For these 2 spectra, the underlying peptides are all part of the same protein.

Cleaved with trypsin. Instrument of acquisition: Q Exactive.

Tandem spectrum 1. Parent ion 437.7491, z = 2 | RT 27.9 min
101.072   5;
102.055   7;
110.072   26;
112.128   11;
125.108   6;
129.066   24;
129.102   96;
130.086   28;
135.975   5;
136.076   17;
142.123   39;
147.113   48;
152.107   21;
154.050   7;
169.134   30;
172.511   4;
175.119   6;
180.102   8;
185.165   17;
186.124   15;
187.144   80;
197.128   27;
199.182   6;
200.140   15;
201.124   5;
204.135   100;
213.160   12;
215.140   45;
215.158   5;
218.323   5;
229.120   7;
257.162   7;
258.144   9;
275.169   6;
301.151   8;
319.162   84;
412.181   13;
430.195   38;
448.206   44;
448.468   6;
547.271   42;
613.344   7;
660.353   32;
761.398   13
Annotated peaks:
ion	m/z
y1	147.113
y4	448.206
y5	547.271
y6	660.353
y7	761.398
b2	215.140
b6	613.344
y1-H2O	129.102
y1-NH3	130.086
y4-H2O	430.195
b2-H2O	197.128
a2	187.144
Interpretation: ITLVDADK
Reliability: very high
Other contenders: none found

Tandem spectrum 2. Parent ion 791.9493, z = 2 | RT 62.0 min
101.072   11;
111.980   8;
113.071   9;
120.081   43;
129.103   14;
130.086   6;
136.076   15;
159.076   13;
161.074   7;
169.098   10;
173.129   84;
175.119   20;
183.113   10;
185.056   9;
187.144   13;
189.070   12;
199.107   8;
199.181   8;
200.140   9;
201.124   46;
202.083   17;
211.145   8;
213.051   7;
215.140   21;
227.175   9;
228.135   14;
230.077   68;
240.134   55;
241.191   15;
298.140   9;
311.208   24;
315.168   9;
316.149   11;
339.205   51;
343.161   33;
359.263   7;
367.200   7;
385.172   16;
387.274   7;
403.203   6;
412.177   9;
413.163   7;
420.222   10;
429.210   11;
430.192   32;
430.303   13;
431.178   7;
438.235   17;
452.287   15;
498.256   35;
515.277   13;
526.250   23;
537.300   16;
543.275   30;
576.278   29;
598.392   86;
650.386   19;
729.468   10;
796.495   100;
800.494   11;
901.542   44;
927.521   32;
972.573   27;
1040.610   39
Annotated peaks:
ion	m/z
y3	359.263
y4	430.303
y6	598.392
y8	796.495
y9	927.521
y10	1040.610
b2	201.124
b3	316.149
b4	430.192
b5	543.275
y1-H2O	129.103
y1-NH3	130.086
b2-H2O	183.113
b3-H2O	298.140
b4-H2O	412.177
b4-NH3	413.163
b5-NH3	526.250
a2	173.129
int PAA	240.134
int PAAV	339.205
int IDN	343.161
int PTPAA	438.235
int PAAVL	452.287
int PTPAAV	537.300
Interpretation: SIDNILMPTPAAVLK
Reliability: very high
Other contenders: none found

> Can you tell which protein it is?
Glutamate mutase (mutL2, S5ZZA6, Treponema pedis).

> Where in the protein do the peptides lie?
ITLVDADK (16-23), SIDNILMPTPAAVLK (219-233).

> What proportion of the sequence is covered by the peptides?
The coverage comes to 23 of 459 residues, or 5%.